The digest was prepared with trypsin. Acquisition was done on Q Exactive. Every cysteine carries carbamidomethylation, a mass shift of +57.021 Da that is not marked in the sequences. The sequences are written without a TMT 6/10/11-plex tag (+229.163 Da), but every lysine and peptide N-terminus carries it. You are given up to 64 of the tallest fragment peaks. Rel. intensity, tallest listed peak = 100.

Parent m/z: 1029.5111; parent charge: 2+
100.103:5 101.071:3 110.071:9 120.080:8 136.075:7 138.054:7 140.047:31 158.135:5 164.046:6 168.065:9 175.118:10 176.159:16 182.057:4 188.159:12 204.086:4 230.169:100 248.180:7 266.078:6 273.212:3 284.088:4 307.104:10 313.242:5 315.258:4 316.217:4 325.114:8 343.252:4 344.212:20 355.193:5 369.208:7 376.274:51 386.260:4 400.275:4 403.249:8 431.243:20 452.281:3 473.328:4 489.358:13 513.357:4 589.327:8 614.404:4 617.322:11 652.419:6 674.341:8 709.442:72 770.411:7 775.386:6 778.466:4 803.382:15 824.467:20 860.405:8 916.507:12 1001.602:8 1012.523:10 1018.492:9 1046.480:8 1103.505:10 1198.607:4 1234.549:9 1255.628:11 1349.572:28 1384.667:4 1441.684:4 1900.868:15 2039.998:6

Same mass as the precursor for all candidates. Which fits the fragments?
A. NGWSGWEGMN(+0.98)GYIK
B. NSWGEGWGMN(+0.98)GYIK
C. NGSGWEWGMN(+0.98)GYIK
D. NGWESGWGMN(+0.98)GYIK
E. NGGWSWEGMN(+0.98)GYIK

NSWGEGWGMN(+0.98)GYIK (B).

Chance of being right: 99%
Fragment assignments: Imm-Y (136.075); intact tag (230.169); a1+ (316.217); b1+ (344.212); y1+ (376.274); a2+ (403.249); b2+ (431.243); y2+ (489.358); a3+ (589.327); b3+ (617.322); y3+ (652.419); b4+ (674.341); y4+ (709.442); a5+ (775.386); b5+ (803.382); y5+ (824.467); b6+ (860.405); y7+ (1012.523); a7+ (1018.492); b7+ (1046.480); b8+ (1103.505); y8+ (1198.607); b9+ (1234.549); y9+ (1255.628); b10+ (1349.572); y10+ (1384.667); y11+ (1441.684)